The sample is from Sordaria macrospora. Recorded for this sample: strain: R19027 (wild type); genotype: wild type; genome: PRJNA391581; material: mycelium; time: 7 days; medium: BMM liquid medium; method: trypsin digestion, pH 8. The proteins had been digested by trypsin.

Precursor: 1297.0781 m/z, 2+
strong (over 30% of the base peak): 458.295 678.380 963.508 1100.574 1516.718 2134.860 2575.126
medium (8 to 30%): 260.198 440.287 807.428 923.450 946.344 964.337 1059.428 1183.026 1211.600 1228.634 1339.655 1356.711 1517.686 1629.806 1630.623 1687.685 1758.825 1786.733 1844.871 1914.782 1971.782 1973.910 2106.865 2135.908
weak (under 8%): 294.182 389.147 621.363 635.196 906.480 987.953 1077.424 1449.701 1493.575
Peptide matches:
1. IDC(cam)TEESELC(cam)QQHGVEGYPTLK (99%)
Modified residues: carbamidomethylation on C3 and carbamidomethylation on C10 | Molecular formula: C108H169N29O41S2 | Share of listed intensity explained: 70% | Bonds covered: 17 of 21 | Protein match: Protein disulfide-isomerase (SMACR_00384, A0A8S8ZR77) | Taxon: Sordaria macrospora | Observed mass: 2592.142 Da
Peaks accounted for:
- y4, 458.295
- y9, 963.508
- y10, 1100.574
- y13, 1516.718
- y6, 678.380
- y14, 1629.806
- y7, 807.428
- b15, 1786.733
- b13, 1630.623
- y20++, 1183.026
- y15, 1758.825
- y11, 1228.634
- y4-H2O, 440.287
- b8, 964.337
- b9-H2O, 1059.428
- b14, 1687.685
- y11-NH3, 1211.600
- y2, 260.198
- y12, 1356.711
- y12-NH3, 1339.655
- y16++, 923.450
- b8-H2O, 946.344
- y5, 621.363
- b9, 1077.424
- b3, 389.147
- b12, 1493.575
- y17++, 987.953
- y8, 906.480